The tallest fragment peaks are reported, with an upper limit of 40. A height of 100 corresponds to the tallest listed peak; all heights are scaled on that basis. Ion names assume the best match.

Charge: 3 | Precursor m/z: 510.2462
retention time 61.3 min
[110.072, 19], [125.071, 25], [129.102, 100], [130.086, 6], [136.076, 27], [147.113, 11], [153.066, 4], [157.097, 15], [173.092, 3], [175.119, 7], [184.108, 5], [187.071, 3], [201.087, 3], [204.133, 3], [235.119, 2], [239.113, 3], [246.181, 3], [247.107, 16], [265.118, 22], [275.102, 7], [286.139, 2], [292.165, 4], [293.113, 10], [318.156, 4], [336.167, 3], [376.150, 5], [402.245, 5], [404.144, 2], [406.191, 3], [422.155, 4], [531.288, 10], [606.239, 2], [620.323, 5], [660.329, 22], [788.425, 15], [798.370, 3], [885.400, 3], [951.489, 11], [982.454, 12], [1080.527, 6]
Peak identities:
175.119,y(1) +R
402.245,y(3) +NL
531.288,y(4) +E
660.329,y(5) +E
788.425,y(6) +K
951.489,y(7) +Y
1080.527,y(8) +E
157.097,b(2) +GV
286.139,b(3) +E
129.102,a(2)
265.118,EY-CO internal
275.102,EY-H2O internal
292.165,YK internal
293.113,EY internal
404.144,EYE-H2O internal
422.155,EYE internal
136.076,immonium Y
Candidate: GVEYEYKEENLR
Reliability: 0.99
Elemental formula: C67H101N17O24; Bond coverage: 9 of 11; Measured neutral mass: 1527.717 Da

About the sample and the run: The sample was taken from Glycine max. Conditions of this sample: material: leaf; setting: growth chamber, vermiculite; time: 28 days after planting. Proteolytic enzyme: trypsin. Instrument of acquisition: Q Exactive HF.